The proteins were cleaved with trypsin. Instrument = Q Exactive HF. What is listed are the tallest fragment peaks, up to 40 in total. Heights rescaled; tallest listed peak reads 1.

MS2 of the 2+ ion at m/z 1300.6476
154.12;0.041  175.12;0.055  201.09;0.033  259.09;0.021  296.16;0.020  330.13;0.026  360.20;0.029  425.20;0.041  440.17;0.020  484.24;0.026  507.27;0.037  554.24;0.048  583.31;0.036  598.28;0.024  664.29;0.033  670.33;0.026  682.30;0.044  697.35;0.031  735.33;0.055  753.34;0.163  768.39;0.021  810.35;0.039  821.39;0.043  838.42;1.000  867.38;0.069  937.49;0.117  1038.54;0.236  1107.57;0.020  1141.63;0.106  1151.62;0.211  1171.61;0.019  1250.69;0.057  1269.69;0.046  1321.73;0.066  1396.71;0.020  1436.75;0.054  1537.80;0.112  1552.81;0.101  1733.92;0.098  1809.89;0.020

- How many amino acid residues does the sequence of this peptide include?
  25 residues in total.

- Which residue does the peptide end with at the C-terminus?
  R = arginine.

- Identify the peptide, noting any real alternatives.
  [Gln->pyro-Glu]-QIAEEQAGGPVTDAVITVPAYFGQR
Assignment confidence: 99%

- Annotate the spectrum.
  y7 (838.42); y9 (1038.54); y10 (1151.62); b7 (753.34); y8 (937.49); y14 (1537.80); y16 (1733.92); b9 (867.38); y12 (1321.73); y11 (1250.69); b7-H2O (735.33); y1 (175.12); y13 (1436.75); b5 (554.24); b6 (682.30); y7-NH3 (821.39); b4 (425.20); b8 (810.35); y4 (507.27); int(PVTDAV) (583.31); b6-H2O (664.29); int(AE) (201.09); y3 (360.20); y5 (670.33); int(AEE) (330.13); int(PVTDA) (484.24); int(EE) (259.09); b3 (296.16)